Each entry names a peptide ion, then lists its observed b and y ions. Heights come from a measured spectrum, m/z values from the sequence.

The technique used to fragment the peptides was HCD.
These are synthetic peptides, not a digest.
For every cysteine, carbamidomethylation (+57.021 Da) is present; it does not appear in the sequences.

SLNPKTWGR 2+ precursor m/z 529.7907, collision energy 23
175.119 5 y1
201.123 30 b2
232.140 2 y2
315.166 23 b3
324.185 3 y5++
372.711 27 y6++
412.219 2 b4
418.220 7 y3
429.733 98 y7++
486.275 7 y8++
519.267 17 y4
641.362 3 b6
647.362 6 y5
744.415 100 y6
858.458 22 y7
884.462 2 b8

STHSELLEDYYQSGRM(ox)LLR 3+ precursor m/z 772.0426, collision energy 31
175.119 34 y1
189.087 4 b2
288.203 8 y2
326.146 34 b3
413.178 22 b4
542.221 17 b5
651.835 38 y10++
655.305 19 b6
709.348 95 y11++
773.870 21 y12++
830.412 39 y13++
886.954 24 y14++
951.475 26 y15++
994.991 100 y16++
1063.520 8 y17++

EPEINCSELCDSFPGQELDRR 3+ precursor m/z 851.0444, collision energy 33
166.114 8 y2++
175.119 19 y1
227.103 15 b2
331.220 46 y2
356.145 6 b3
437.230 4 y7++
469.229 3 b4
485.757 35 y8++
559.291 6 y9++
602.807 73 y10++
660.321 11 y11++
740.336 30 y12++
796.878 31 y13++
861.399 18 y14++
904.915 52 y15++
970.506 7 y8
984.931 54 y16++
1041.952 100 y17++
1098.494 22 y18++
1163.015 12 y19++
1204.607 11 y10

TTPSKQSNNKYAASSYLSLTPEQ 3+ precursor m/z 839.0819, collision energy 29
147.076 39 y1
203.103 8 b2
276.119 9 y2
373.172 100 y3
387.187 2 b4
474.219 16 y4
783.381 3 b15++
864.913 4 b16++
921.455 4 b17++
964.971 6 b18++
1021.513 6 b19++
1072.037 6 b20++

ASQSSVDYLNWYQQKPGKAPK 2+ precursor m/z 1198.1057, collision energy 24
315.203 26 y3
560.267 11 b6
597.372 100 y6
675.294 29 b7
725.467 30 y7
860.962 30 y14++
918.476 31 y15++
951.442 22 b9
981.584 12 y9
1011.526 19 y17++
1041.008 13 b18++
1055.042 10 y18++
1076.526 77 b19++
1144.647 20 y10
1251.564 20 b11
1330.727 18 y11
1444.770 30 y12
1720.917 25 y14
1798.839 13 b15
1835.944 17 y15
1935.012 11 y16

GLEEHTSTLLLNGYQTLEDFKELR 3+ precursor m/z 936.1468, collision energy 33
171.113 11 b2
175.119 31 y1
288.203 27 y2
300.155 9 b3
404.222 4 y6++
417.246 17 y3
525.285 10 y8++
541.280 6 b10++
545.341 12 y4
566.257 24 b5
575.809 12 y9++
639.838 5 y10++
667.305 12 b6
683.354 25 b13++
692.409 36 y5
721.370 7 y11++
749.880 10 y12++
754.337 8 b7
806.902 11 y13++
807.436 35 y6
855.384 14 b8
863.444 6 y14++
879.439 5 b16++
935.981 6 b17++
936.479 100 y7
968.468 45 b9
1049.563 39 y8
1081.552 54 b10
1150.610 62 y9
1189.621 6 y20++
1194.636 22 b11
1278.669 37 y10
1308.679 7 b12
1316.661 8 b23++
1365.701 14 b13
1441.732 8 y11
1498.754 16 y12
1528.764 15 b14
1612.797 12 y13
1656.823 5 b15
1725.881 7 y14

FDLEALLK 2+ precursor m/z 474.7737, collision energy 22
147.113 20 y1
260.197 12 y2
263.103 64 b2
376.187 9 b3
444.318 13 y4
573.361 23 y5
686.445 100 y6
801.472 47 y7

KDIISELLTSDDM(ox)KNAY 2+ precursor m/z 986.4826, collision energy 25
182.081 3 y1
244.129 9 b2
253.118 2 y2
357.213 10 b3
367.161 3 y3
470.297 21 b4
495.256 6 y4
557.329 6 b5
642.292 16 y5
686.372 14 b6
757.319 10 y6
799.456 25 b7
803.406 6 b14++
860.427 32 b15++
872.345 7 y7
895.946 100 b16++
912.540 37 b8
959.378 18 y8
1013.588 22 b9
1060.425 24 y9
1100.620 5 b10
1173.509 12 y10
1215.647 7 b11
1286.593 5 y11
1330.674 8 b12
1502.668 3 y13

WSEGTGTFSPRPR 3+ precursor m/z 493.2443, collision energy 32
175.119 6 y1
263.166 2 y4++
272.172 7 y2
274.119 4 b2
306.682 3 y5++
380.217 3 y6++
430.741 5 y7++
459.251 24 y8++
509.775 17 y9++
525.326 4 y4
538.286 75 y10++
602.807 59 y11++
612.358 4 y5
646.323 100 y12++
652.307 2 b12++
759.426 2 y6
860.474 1 y7
917.495 2 y8
1075.564 1 y10

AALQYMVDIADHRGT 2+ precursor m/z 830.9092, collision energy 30
120.066 1 y1
143.081 10 b2
256.166 30 b3
333.188 9 y3
384.224 27 b4
470.247 100 y4
492.249 3 y9++
547.287 24 b5
557.769 5 y10++
585.274 18 y5
639.301 16 y11++
656.311 35 y6
678.328 11 b6
703.330 17 y12++
742.869 6 b13++
759.872 23 y13++
769.395 41 y7
771.380 3 b14++
777.396 5 b7
795.391 6 y14++
884.422 67 y8
892.423 6 b8
983.490 56 y9
1005.507 2 b9
1114.531 65 y10
1277.594 66 y11
1405.653 14 y12
1518.737 1 y13

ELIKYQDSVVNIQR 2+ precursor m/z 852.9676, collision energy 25
175.119 11 y1
243.134 40 b2
303.178 10 y2
356.218 19 b3
416.262 6 y3
484.313 11 b4
530.305 20 y4
629.373 29 y5
647.376 22 b5
675.362 86 y11++
728.441 10 y6
731.904 47 y12++
775.435 10 b6
788.446 16 y13++
815.473 45 y7
890.462 24 b7
930.500 34 y8
977.494 2 b8
1058.559 55 y9
1076.562 7 b9
1175.631 7 b10
1221.622 100 y10
1289.674 2 b11
1349.717 25 y11
1402.758 3 b12
1462.801 3 y12
1530.816 3 b13